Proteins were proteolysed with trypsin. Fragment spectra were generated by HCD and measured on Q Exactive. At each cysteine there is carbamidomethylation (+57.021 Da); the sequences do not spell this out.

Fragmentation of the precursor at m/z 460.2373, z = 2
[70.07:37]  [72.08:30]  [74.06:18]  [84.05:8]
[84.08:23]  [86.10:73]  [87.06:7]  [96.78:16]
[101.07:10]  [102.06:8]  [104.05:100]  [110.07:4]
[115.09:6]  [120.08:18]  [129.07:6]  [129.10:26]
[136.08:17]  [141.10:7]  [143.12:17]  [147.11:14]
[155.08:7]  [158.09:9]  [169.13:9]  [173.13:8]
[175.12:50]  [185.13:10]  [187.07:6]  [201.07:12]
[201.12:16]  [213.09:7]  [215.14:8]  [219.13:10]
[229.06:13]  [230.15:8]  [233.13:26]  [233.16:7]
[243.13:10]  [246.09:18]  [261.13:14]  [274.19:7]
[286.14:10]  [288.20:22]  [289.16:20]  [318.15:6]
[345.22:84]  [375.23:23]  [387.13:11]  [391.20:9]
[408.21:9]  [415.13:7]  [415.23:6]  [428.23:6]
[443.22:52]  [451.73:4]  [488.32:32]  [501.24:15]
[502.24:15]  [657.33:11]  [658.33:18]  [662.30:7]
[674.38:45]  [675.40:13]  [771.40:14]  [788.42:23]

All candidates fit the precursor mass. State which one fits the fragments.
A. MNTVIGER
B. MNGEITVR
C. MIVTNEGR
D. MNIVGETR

The peptide is MNGEITVR (B). Matched b and y ion counts: 4 for A, 7 for B, 2 for C and 4 for D.

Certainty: 99%
Fragment annotation: 104.05 Imm-M | 86.10 Imm-L/I | 175.12 y1 | 674.38 y6 | 488.32 y4 | 72.08 Imm-V | 788.42 y7 | 375.23 y3 | 74.06 Imm-T | 246.09 b2 | 771.40 y7-NH3 | 229.06 b2-NH3 | 158.09 y1-NH3 | 102.06 Imm-E | 84.05 Imm-E-H2O | 87.06 Imm-N | 415.13 b4-NH3 | 274.19 y2 | 451.73 prec-NH3++